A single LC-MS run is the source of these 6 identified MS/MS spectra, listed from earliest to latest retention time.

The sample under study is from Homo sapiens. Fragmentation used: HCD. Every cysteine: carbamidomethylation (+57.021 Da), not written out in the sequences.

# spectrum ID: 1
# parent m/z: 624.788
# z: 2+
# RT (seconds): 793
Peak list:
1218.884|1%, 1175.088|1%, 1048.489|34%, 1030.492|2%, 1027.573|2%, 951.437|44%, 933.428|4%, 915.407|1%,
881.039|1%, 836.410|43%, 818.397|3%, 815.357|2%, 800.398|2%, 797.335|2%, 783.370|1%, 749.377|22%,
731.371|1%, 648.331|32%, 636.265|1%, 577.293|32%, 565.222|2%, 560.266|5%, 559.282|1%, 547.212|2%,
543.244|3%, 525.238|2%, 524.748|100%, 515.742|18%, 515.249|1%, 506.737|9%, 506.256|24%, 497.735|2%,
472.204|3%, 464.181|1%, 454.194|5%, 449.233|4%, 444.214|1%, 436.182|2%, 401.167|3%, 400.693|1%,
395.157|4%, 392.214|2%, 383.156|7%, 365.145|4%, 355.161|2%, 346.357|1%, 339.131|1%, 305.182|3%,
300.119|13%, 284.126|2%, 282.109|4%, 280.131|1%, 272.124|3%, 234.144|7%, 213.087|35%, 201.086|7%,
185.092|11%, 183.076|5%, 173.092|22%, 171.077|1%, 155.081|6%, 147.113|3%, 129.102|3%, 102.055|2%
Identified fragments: y1+ at 147.113; y2+ at 234.144; y3+ at 305.182; y4+ at 392.214; y5+ at 449.233; y6+ at 506.256; y7+ at 577.293; y8+ at 648.331; y9+ at 749.377; y10+ at 836.410; y11+ at 951.437; y12+ at 1048.489; y12++ at 524.748; y13++ at 560.266; b2+ at 201.086; y1-H2O+ at 129.102; y7-H2O+ at 559.282; y9-H2O+ at 731.371; y10-H2O+ at 818.397; y11-H2O+ at 933.428; y12-H2O++ at 515.742; b2-H2O+ at 183.076; b3-H2O+ at 280.131; b4-H2O+ at 395.157; a1+ at 102.055; a2+ at 173.092; int(PD-CO) at 185.092; int(PD) at 213.087; int(PDS-H2O) at 282.109; int(APD) at 284.126; int(PDS) at 300.119; int(PDST) at 401.167; int(PDSTA) at 472.204; int(PDSTAA) at 543.244
Peptide call: EAPDSTAAGGSASK [99%]
Monoisotopic mass: 1247.5630 Da
Cleavages seen: 13 of 13
Protein's organism: Homo sapiens
Neutral mass: 1247.561 Da

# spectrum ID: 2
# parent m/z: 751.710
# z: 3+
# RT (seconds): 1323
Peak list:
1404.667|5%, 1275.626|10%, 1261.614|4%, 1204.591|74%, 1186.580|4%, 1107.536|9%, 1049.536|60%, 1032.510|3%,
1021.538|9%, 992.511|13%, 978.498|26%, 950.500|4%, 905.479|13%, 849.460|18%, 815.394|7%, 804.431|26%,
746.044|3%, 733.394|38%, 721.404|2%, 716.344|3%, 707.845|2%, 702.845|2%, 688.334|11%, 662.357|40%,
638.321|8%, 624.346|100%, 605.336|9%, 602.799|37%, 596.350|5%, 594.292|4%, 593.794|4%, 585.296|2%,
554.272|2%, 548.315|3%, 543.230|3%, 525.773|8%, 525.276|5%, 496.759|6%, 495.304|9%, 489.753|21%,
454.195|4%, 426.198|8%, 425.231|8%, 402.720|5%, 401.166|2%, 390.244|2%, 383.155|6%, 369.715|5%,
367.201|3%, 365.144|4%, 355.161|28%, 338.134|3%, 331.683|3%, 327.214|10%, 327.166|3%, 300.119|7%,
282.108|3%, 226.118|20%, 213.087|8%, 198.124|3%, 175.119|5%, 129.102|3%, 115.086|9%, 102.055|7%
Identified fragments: y1+ at 175.119; y3+ at 390.244; y5+ at 548.315; y6+ at 605.336; y7+ at 662.357; y7++ at 331.683; y8+ at 733.394; y8++ at 367.201; y9+ at 804.431; y9++ at 402.720; y10+ at 905.479; y11+ at 992.511; y11++ at 496.759; y12+ at 1107.536; y12++ at 554.272; y13+ at 1204.591; y13++ at 602.799; y14+ at 1275.626; y14++ at 638.321; y15+ at 1404.667; y15++ at 702.845; y17++ at 815.394; b3+ at 327.214; b5+ at 495.304; b6+ at 624.346; b7+ at 721.404; b8+ at 849.460; b8++ at 425.231; b9+ at 978.498; b9++ at 489.753; b10+ at 1049.536; b10++ at 525.276; b12+ at 1261.614; y13-H2O+ at 1186.580; y13-H2O++ at 593.794; y13-NH3++ at 594.292; b10-NH3+ at 1032.510; b14-H2O++ at 716.344; a6+ at 596.350; a9+ at 950.500; a10+ at 1021.538; int(PQ-CO) at 198.124; int(PD) at 213.087; int(PQ) at 226.118; int(PDS-H2O) at 282.108; int(PDS) at 300.119; int(EPQ) at 355.161; int(PDST) at 401.166; int(AEPQ) at 426.198; immonium E at 102.055
Peptide call: RVAPAEPQEAPDSTAAGGSASKR [99%]
Monoisotopic mass: 2252.1145 Da
Cleavages seen: 17 of 22
Protein's organism: Homo sapiens
Neutral mass: 2252.108 Da

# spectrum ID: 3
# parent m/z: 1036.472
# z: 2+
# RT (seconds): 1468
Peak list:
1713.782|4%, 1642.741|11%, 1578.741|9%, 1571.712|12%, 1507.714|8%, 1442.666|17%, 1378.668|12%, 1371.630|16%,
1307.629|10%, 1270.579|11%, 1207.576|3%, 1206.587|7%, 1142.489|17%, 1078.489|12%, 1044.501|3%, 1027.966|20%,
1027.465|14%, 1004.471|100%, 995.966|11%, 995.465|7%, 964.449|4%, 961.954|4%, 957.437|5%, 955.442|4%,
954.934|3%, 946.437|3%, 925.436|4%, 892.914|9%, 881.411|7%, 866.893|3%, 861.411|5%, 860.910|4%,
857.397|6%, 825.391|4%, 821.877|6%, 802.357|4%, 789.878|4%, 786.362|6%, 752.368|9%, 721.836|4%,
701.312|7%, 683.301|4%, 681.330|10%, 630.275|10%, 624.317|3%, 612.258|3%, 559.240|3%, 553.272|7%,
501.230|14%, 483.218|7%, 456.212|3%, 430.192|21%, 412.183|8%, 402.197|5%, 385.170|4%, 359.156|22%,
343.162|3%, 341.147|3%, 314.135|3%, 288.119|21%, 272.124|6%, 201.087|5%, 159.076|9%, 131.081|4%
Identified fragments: y5+ at 553.272; y7+ at 681.330; y8+ at 752.368; y9+ at 881.411; y11+ at 1142.489; y12+ at 1270.579; y13+ at 1371.630; y14+ at 1442.666; y14++ at 721.836; y15+ at 1571.712; y15++ at 786.362; y16+ at 1642.741; y16++ at 821.877; y17+ at 1713.782; y17++ at 857.397; y18++ at 892.914; y19++ at 957.437; b2+ at 159.076; b3+ at 288.119; b4+ at 359.156; b5+ at 430.192; b6+ at 501.230; b7+ at 630.275; b8+ at 701.312; b9+ at 802.357; b11+ at 1044.501; b18++ at 866.893; y10-CH4SO+ at 964.449; y11-CH4SO+ at 1078.489; y12-CH4SO+ at 1206.587; y13-CH4SO+ at 1307.629; y14-CH4SO+ at 1378.668; y15-CH4SO+ at 1507.714; y16-CH4SO+ at 1578.741; y16-CH4SO++ at 789.878; y17-CH4SO++ at 825.391; y18-CH4SO++ at 860.910; y19-CH4SO++ at 925.436; b4-H2O+ at 341.147; b5-H2O+ at 412.183; b6-H2O+ at 483.218; b7-H2O+ at 612.258; b8-H2O+ at 683.301; a2+ at 131.081; a5+ at 402.197; parent-CH4SO++ at 1004.471; parent-H2O++ at 1027.465; parent-NH3++ at 1027.966; int(AE) at 201.087; int(AEA) at 272.124; int(AEAA) at 343.162; y18-CH4SO++ M+1 at 861.411
Peptide call: SAEAAAEATKNM(ox)EAGAGRASY [99%]
Monoisotopic mass: 2070.9276 Da
Cleavages seen: 15 of 20
Protein's organism: Homo sapiens
Neutral mass: 2070.929 Da

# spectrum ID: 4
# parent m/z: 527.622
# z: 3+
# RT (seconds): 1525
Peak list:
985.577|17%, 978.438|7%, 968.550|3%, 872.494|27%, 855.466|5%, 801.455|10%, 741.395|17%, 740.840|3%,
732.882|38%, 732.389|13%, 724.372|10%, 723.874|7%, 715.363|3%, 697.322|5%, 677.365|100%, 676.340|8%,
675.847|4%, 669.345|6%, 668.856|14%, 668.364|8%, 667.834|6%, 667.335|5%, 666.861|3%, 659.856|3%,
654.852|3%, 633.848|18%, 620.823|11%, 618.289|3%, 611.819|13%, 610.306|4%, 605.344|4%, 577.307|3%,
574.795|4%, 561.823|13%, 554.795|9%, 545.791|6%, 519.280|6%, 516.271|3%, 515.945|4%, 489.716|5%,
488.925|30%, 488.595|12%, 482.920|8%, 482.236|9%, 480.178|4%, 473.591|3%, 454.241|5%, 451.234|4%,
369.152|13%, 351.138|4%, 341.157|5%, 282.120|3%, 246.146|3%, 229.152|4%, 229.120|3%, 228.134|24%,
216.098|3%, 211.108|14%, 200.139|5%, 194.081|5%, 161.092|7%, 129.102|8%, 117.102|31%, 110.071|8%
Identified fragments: y2+ at 246.146; y7+ at 801.455; y8+ at 872.494; y9+ at 985.577; y10++ at 561.823; y11++ at 605.344; y12++ at 633.848; y13++ at 677.365; y14++ at 741.395; b2+ at 228.134; b13++ at 668.364; y2-NH3+ at 229.120; y8-NH3+ at 855.466; y9-NH3+ at 968.550; y13-NH3++ at 668.856; y14-H2O++ at 732.389; y14-NH3++ at 732.882; b2-NH3+ at 211.108; b13-NH3++ at 659.856; a2+ at 200.139; int(QS) at 216.098; int(GSH) at 282.120; int(SGSH) at 369.152; immonium H at 110.071
Peptide call: VQSGSHLAAREKANL [99%]
Monoisotopic mass: 1579.8431 Da
Cleavages seen: 9 of 14
Protein's organism: Homo sapiens
Neutral mass: 1579.844 Da

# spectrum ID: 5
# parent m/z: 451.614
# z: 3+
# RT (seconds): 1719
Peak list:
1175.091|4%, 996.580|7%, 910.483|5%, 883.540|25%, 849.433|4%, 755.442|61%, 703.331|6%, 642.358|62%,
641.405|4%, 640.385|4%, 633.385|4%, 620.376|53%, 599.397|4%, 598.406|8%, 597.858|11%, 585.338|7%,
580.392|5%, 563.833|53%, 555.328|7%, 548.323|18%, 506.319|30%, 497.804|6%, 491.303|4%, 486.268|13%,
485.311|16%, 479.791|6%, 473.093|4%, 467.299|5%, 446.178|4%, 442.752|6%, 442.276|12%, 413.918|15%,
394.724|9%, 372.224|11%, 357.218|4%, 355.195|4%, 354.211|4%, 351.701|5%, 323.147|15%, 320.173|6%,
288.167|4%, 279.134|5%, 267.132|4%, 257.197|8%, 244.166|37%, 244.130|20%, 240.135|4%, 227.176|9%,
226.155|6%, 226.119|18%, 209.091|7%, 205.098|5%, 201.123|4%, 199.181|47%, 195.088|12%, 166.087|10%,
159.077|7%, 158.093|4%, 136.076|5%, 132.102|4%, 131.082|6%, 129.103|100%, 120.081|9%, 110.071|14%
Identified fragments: y2+ at 244.166; y3+ at 372.224; y4+ at 486.268; y5+ at 585.338; y6+ at 642.358; y7+ at 755.442; y8+ at 883.540; y8++ at 442.276; y9++ at 506.319; y10++ at 563.833; y11++ at 620.376; y11+++ at 413.918; b2+ at 227.176; b9++ at 491.303; y1-H2O+ at 129.103; y2-H2O+ at 226.155; y3-H2O+ at 354.211; y3-NH3+ at 355.195; y9-NH3++ at 497.804; a2+ at 199.181; int(QP) at 226.119; int(DK) at 244.130; int(KK) at 257.197; int(LDKK) at 485.311
Peptide call: LLDKKIGVNQPK [99%]
Monoisotopic mass: 1351.8187 Da
Cleavages seen: 10 of 11
Protein's organism: Homo sapiens
Neutral mass: 1351.820 Da

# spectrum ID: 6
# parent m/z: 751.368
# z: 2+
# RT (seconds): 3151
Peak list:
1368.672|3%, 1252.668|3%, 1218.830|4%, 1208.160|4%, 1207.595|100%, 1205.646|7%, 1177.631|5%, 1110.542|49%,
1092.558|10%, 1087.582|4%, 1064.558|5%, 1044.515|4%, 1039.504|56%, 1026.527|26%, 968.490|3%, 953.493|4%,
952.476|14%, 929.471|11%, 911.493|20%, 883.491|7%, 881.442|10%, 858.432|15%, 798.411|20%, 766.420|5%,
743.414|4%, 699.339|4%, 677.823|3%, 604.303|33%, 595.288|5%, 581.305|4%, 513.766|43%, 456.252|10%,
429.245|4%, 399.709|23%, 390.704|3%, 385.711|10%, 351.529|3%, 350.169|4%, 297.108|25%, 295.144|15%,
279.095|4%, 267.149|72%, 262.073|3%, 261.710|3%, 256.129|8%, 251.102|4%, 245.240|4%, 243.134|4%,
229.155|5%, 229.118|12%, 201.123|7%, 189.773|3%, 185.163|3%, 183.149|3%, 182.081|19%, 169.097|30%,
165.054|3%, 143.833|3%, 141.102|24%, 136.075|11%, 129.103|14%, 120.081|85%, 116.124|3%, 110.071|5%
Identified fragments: y1+ at 182.081; y2+ at 297.108; y6+ at 766.420; y7+ at 881.442; y8+ at 952.476; y9+ at 1039.504; y10+ at 1110.542; y11+ at 1207.595; y11++ at 604.303; b2+ at 295.144; b10+ at 1092.558; b11+ at 1205.646; y2-H2O+ at 279.095; y11-H2O++ at 595.288; a2+ at 267.149; a10+ at 1064.558; a11+ at 1177.631; int(PA-CO) at 141.102; int(PA) at 169.097; int(TV) at 201.123; int(ID) at 229.118; int(PAS) at 256.129; immonium F at 120.081; immonium Y at 136.075
Peptide call: FFPASADRTVIDY [99%]
Monoisotopic mass: 1500.7249 Da
Cleavages seen: 9 of 12
Protein's organism: Homo sapiens
Neutral mass: 1500.721 Da